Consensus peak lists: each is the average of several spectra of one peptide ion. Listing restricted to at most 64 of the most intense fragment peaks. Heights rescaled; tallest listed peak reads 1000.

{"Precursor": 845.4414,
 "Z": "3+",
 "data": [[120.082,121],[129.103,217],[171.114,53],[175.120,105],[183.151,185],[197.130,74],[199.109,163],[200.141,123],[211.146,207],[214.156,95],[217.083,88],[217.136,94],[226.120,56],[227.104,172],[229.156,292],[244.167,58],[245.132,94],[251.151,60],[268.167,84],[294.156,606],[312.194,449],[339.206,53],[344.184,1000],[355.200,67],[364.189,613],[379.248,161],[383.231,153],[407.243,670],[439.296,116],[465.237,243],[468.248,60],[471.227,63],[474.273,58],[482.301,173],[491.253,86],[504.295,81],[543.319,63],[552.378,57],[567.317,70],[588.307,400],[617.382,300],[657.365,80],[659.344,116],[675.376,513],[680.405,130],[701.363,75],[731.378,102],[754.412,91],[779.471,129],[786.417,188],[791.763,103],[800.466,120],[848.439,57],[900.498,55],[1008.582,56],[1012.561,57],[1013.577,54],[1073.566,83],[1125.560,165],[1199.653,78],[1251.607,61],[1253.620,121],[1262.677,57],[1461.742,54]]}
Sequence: QLVEQQILESIQGSGTYVKEER (60%)
Peak labels: y1 = 175.120, a2 = 214.156, y8²⁺ = 491.253, y15²⁺ = 848.439, y10 = 1125.560, y11 = 1253.620

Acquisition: In terms of species, the sample is from Escherichia coli. Fragment ions were generated by HCD.